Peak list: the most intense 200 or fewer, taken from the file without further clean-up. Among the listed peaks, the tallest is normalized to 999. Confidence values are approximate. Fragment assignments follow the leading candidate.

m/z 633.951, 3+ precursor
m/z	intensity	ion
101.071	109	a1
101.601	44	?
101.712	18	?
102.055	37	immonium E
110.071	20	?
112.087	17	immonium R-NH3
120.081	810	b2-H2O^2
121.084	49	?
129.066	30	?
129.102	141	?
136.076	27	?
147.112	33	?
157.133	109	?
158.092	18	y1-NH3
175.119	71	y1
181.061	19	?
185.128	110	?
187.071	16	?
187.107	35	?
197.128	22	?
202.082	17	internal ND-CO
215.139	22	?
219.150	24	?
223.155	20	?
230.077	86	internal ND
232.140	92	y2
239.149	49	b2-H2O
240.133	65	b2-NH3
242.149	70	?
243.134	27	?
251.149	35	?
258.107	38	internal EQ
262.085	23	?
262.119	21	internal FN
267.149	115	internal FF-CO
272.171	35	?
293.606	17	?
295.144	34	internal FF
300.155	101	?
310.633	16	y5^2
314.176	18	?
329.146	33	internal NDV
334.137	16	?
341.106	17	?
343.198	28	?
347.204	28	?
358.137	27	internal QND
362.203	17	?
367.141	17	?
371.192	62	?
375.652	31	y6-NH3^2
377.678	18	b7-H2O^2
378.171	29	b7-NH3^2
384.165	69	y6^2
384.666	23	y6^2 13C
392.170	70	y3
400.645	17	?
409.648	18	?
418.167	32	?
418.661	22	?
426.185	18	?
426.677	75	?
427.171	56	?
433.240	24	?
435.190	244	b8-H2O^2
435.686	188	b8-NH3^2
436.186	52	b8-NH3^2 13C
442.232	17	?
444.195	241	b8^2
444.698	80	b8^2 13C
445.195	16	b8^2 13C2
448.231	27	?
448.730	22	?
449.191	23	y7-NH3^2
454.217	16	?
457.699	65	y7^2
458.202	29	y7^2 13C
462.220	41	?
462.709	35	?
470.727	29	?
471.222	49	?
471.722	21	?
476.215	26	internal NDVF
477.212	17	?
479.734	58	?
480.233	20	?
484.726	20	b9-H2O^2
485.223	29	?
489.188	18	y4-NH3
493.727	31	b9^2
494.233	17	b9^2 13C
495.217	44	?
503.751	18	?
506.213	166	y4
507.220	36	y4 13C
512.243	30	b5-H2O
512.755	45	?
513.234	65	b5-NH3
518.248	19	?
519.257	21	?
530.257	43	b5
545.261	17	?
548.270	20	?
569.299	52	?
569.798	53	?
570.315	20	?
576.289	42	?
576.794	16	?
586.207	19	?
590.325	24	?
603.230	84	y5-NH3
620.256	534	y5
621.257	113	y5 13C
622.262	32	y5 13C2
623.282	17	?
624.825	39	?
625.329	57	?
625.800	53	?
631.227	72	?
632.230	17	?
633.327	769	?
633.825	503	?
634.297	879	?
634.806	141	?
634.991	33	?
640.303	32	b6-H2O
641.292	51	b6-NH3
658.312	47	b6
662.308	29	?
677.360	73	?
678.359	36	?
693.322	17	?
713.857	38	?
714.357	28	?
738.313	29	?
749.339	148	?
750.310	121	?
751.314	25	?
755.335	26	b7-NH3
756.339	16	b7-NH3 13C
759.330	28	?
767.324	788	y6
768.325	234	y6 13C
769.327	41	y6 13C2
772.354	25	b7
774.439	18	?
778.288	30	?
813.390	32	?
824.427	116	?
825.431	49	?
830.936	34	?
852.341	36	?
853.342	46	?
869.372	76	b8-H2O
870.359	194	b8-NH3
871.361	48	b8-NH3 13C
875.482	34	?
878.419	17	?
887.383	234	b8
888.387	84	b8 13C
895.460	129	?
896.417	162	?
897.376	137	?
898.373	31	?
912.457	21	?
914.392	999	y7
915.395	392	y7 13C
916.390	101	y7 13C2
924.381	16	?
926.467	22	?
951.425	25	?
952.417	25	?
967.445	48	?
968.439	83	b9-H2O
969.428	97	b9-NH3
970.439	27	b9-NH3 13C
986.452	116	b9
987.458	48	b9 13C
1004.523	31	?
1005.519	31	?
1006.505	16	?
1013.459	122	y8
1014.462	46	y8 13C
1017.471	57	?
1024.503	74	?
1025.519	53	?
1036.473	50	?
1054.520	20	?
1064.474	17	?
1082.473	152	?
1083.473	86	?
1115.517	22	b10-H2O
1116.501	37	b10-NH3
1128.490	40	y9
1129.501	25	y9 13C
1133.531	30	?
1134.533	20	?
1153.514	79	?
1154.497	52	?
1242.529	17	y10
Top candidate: QKGSEQNDVFFNNC[+57.0215]GR, confident
Modified residues: carbamidomethylation on C14; Formula: C78H118N26O28S; Calculated monoisotopic mass: 1898.8330 Da; Matched intensity: 53%; Backbone bonds with an ion: 11 of 15; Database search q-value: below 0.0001; Taxon: Bacteroides intestinalis; Measured neutral mass: 1898.831 Da; Residues whose order the peaks leave open: Q1-E5
Likely interfering peptide: IADAFSNDANTK (2+), giving y1 147.112, b2 185.128, b3 300.155, y3 362.203, b4 371.192, y4 433.240, y5 548.270, y6 662.308, y7 749.339, y9 967.445, y10 1082.473, y11 1153.514

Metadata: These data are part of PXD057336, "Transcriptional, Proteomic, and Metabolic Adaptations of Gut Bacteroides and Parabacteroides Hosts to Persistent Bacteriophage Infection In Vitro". Peptides were produced with trypsin as the protease. Spectra from Orbitrap Exploris 480, fragmentation method HCD.